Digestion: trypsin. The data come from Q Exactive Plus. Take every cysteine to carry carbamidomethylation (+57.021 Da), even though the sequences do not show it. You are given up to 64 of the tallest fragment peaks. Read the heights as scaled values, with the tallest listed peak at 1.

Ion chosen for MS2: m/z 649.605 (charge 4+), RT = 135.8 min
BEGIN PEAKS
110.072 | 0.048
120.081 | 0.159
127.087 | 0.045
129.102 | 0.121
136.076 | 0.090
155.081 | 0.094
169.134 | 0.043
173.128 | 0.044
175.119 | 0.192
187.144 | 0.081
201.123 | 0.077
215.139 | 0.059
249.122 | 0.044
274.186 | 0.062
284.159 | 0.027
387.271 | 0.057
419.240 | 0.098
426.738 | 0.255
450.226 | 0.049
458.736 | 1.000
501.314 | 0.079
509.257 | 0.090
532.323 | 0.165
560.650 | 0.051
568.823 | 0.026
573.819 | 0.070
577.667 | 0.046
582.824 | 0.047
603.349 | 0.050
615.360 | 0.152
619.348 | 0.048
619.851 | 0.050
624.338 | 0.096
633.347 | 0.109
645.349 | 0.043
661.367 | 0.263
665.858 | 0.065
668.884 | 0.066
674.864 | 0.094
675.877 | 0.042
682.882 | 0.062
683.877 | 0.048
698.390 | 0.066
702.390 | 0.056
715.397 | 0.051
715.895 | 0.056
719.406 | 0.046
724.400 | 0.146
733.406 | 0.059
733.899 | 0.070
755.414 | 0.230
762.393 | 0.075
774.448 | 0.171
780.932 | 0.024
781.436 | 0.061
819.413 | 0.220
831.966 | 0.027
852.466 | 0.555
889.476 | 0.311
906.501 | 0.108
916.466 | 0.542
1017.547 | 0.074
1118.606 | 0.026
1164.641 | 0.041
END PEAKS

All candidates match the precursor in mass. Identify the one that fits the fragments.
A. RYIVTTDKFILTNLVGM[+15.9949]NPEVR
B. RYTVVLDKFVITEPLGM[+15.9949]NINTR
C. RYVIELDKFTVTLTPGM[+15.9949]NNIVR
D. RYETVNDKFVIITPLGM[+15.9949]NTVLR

Best fit: C

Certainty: 0.99
Annotated peaks: 120.081: Imm-F, 127.087: int. PG-CO, 136.076: Imm-Y, 155.081: int. PG, 173.128: int. TV-CO, 175.119: y(1), 187.144: int. TL-CO, 201.123: int. TV, 215.139: int. TL, 249.122: int. FT, 274.186: y(2), 387.271: y(3), 419.240: b(3), 426.738: y(8)-CH4SO²⁺, 450.226: y(8)-NH3²⁺, 458.736: y(8)²⁺, 501.314: y(4), 509.257: y(9)²⁺, 532.323: b(4), 560.650: b(14)³⁺, 573.819: b(9)-H2O²⁺, 582.824: b(9)²⁺, 615.360: y(5), 624.338: b(10)-H2O²⁺, 633.347: b(10)²⁺, 645.349: precursor-NH3⁴⁺, 661.367: b(5), 665.858: y(12)²⁺, 682.882: b(11)²⁺, 698.390: y(6)-CH4SO, 724.400: b(12)-H2O²⁺, 733.406: b(12)²⁺, 755.414: y(7)-CH4SO, 762.393: y(6), 774.448: b(6), 781.436: b(13)-NH3²⁺, 819.413: y(7), 852.466: y(8)-CH4SO, 889.476: b(7), 916.466: y(8), 1164.641: b(9)